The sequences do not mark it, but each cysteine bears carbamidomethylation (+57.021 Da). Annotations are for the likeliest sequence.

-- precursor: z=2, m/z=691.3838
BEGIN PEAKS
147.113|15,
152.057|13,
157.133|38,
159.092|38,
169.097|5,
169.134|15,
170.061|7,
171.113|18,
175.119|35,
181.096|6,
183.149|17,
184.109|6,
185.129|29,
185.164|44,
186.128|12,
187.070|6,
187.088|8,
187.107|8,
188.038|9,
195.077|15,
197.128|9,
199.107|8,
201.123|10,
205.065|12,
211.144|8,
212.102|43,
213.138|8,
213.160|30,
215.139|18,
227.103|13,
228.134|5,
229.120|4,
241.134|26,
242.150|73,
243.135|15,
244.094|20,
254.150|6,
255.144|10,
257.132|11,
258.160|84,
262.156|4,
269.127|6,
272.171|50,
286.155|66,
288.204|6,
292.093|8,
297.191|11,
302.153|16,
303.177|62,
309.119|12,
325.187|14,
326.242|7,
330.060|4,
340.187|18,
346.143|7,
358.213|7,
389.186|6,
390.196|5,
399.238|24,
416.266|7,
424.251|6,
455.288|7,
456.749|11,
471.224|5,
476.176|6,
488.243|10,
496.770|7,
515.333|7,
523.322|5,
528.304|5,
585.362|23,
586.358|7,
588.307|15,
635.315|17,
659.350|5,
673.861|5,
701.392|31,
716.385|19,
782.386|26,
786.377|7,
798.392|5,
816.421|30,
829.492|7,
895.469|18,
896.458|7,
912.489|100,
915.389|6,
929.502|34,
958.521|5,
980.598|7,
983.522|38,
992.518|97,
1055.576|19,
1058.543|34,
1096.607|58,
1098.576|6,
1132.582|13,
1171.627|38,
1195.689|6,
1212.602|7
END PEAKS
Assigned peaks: 159.09 imm(W) | 175.12 y1 | 258.16 a2 | 286.16 b2 | 303.18 y2 | 325.19 int. PVQ | 399.24 b3 | 456.75 y8++ | 588.31 y5 | 895.47 y8-NH3 | 912.49 y8 | 983.52 y9 | 1096.61 y10 | 1195.69 y11
Interpretation: WVLAPVQGLDQR
Assignment confidence: 0.99
Also possible: n/a
Calculated mass: 1380.7514 Da; Precursor error: +1.2 ppm; Bond coverage: 7 of 11; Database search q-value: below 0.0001; Organism: Cupriavidus metallidurans; Observed mass: 1380.753 Da; Stretches of unproven order: P5-Q7, G8-D10

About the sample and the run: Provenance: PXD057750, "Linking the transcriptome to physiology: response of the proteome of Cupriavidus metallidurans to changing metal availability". Organism: Cupriavidus metallidurans CH34. Sample details: medium: Tris-buffered mineral salt medium with sodium gluconate. Cleaved with trypsin. Instrument used: Orbitrap Exploris 480. Fragmentation used: HCD.